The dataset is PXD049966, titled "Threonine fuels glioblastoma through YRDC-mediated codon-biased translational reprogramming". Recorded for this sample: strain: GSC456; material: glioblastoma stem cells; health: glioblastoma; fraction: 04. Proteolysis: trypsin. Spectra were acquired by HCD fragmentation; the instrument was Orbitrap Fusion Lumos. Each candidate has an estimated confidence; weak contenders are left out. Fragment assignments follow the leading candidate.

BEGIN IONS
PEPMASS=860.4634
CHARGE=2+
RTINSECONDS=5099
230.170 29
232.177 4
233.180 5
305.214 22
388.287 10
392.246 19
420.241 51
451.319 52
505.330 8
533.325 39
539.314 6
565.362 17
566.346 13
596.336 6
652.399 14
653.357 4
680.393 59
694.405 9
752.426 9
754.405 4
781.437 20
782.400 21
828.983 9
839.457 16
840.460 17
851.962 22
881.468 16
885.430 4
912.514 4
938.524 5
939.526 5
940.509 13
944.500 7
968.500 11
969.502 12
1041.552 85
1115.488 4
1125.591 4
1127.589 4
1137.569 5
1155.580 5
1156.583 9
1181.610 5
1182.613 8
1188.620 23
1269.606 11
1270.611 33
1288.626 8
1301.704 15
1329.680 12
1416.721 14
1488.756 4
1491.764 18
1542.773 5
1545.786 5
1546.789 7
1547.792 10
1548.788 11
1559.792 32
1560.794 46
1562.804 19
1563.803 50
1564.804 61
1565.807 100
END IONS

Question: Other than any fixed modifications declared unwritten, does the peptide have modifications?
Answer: Yes, as follows: a TMTpro tag on the N-terminus and a TMTpro tag on K10.

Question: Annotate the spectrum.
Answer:
  451.32 y1 +K(+304.21)
  566.35 y2 +D
  752.43 y3 +W
  839.46 y4 +S
  938.52 y5 +V
  1181.61 y8 +GGE
  392.25 b1 +(+304.21)-S
  539.31 b2 +F
  596.34 b3 +G
  653.36 b4 +G
  782.40 b5 +E
  881.47 b6 +V
  968.50 b7 +S
  1269.61 b9 +WD
  754.41 a5
  940.51 a7
  305.21 whole tag
  840.46 y4+i
  939.53 y5+i
  969.50 b7+i

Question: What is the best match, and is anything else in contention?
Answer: (+304.21)-SFGGEVSWDK(+304.21), confident

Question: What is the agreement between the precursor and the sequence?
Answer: Theory gives m/z 860.4635; the error is then -0.1 ppm.